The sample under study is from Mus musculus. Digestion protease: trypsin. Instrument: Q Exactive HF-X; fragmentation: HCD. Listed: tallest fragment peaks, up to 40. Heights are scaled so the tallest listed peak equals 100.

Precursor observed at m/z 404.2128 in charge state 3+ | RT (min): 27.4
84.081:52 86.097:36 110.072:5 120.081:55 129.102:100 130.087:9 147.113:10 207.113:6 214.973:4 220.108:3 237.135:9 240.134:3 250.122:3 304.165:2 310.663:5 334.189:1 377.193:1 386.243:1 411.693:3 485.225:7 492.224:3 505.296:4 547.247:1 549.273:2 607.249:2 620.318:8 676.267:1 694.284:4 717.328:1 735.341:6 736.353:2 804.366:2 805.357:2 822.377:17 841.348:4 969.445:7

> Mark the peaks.
147.113 -> y1 +K; 250.122 -> y2 +C; 505.296 -> y4 +RV; 620.318 -> y5 +D; 310.663 -> y5 2+; 735.341 -> y6 +D; 822.377 -> y7 +S; 411.693 -> y7 2+; 969.445 -> y8 +F; 485.225 -> y8 2+; 549.273 -> y9 2+ +K; 129.102 -> y1-H2O; 130.087 -> y1-NH3; 717.328 -> y6-H2O; 804.366 -> y7-H2O; 805.357 -> y7-NH3; 84.081 -> immonium K-NH3; 86.097 -> immonium L/I; 120.081 -> immonium F

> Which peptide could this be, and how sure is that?
IKFSDDRVCK
Assignment confidence: near certain

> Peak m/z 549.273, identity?
mz=549.273; ion=y9 2+; description=the last 9 residues (KFSDDRVCK), charge 2+

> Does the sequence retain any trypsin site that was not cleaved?
The enzyme failed to cut after K2 and R7, giving a count of 2.